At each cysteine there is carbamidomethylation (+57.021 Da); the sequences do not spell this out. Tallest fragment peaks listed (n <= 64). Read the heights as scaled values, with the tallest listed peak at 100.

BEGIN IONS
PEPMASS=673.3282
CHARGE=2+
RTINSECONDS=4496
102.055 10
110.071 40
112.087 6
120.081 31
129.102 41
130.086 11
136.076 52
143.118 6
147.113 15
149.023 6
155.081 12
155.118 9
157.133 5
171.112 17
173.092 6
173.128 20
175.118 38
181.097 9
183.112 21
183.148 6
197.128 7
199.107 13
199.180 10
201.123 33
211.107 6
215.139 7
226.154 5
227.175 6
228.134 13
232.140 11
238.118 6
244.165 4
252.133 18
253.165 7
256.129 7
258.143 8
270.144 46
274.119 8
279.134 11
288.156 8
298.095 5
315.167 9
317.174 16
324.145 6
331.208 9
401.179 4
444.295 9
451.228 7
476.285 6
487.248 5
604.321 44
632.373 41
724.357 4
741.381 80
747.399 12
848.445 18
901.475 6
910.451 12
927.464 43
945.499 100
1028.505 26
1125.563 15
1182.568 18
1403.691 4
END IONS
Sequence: YGPTWHCIVGR (0.99)
Modified residues: only the fixed ones | Calculated mass: 1344.6397 Da | Precursor mass error: +1.6 ppm | Bonds covered: 10 of 10 | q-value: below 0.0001 | Source protein: Dynein light chain (A0A5K4F6V1) | Position in protein: 53-63 | Taxon: Schistosoma mansoni | Neutral mass: 1344.642 Da | Order taken from the database: none
Peak labels:
110.071 → immonium H
112.087 → immonium R-NH3
136.076 → immonium Y
175.118 → y1+
232.140 → y2+
238.118 → internal GPT-H2O
256.129 → internal GPT
331.208 → y3+
401.179 → b4-H2O+
444.295 → y4+
604.321 → y5+
724.357 → y6-NH3+
741.381 → y6+
927.464 → y7+
1028.505 → y8+
1125.563 → y9+
1182.568 → y10+
Probable co-eluting peptide: LSSLPTDGVTTVR, 2+, precursor 673.37. Ions: b2+ 201.123, b3+ 288.156, y4+ 476.285, y6+ 632.373, y7+ 747.399, y8+ 848.445, y9+ 945.499

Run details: The sample was prepared from Schistosoma mansoni. Sample details: material: male posterior third (back end); time: adult, 45 days after mouse infection; sex: male. The proteins underwent trypsin digestion.